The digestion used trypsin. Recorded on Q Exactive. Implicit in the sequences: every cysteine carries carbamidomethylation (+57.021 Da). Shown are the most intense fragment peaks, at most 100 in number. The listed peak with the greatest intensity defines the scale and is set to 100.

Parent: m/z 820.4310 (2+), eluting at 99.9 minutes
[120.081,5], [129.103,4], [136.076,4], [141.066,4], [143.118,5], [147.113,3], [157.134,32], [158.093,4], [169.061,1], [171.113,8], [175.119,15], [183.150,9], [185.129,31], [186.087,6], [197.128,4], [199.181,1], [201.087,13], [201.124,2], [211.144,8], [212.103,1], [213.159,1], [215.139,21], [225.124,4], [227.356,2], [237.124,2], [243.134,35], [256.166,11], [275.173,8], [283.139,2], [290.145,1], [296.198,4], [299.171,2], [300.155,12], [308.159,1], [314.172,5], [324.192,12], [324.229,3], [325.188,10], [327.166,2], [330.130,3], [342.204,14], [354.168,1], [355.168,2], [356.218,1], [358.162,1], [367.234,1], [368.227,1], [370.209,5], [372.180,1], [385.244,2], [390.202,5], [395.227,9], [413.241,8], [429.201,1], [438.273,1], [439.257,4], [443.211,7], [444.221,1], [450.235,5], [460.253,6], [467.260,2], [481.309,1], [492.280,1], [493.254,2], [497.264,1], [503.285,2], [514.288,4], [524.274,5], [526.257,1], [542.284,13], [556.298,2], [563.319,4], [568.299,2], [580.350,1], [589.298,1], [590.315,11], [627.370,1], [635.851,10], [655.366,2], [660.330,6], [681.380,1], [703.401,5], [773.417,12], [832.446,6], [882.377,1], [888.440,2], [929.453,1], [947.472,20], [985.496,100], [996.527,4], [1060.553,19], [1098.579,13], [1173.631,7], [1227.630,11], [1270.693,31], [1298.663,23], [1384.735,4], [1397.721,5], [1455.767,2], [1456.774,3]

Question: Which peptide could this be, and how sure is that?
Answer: ELVAEIPDIAEAVDR
Reliability: confident

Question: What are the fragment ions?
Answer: 143.118 int. VA-CO | 157.134 int. IA-CO | 158.093 y1-NH3 | 171.113 int. VA | 175.119 y1 | 183.150 int. IP-CO | 185.129 int. IA | 201.087 int. AE | 211.144 int. IP | 213.159 int. LV | 215.139 a2 | 225.124 b2-H2O | 243.134 b2 | 290.145 y2 | 300.155 int. VAE | 314.172 int. AEI | 324.192 b3-H2O | 342.204 b3 | 385.244 a4 | 395.227 b4-H2O | 413.241 b4 | 429.201 int. DIAE | 439.257 int. IPDI | 460.253 y4 | 493.254 y9++ | 514.288 a5 | 524.274 b5-H2O | 542.284 b5 | 589.298 y5 | 627.370 a6 | 655.366 b6 | 660.330 y6 | 773.417 y7 | 888.440 y8 | 985.496 y9 | 1098.579 y10 | 1227.630 y11 | 1298.663 y12 | 1397.721 y13

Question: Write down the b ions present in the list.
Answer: b2, b3, b4, b5 and b6.

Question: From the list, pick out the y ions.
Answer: y1, y2, y4, y5, y6, y7, y8, y9, y10, y11, y12 and y13.

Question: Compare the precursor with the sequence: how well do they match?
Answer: The calculated m/z equals 820.4305; accordingly, the error equals +0.6 ppm.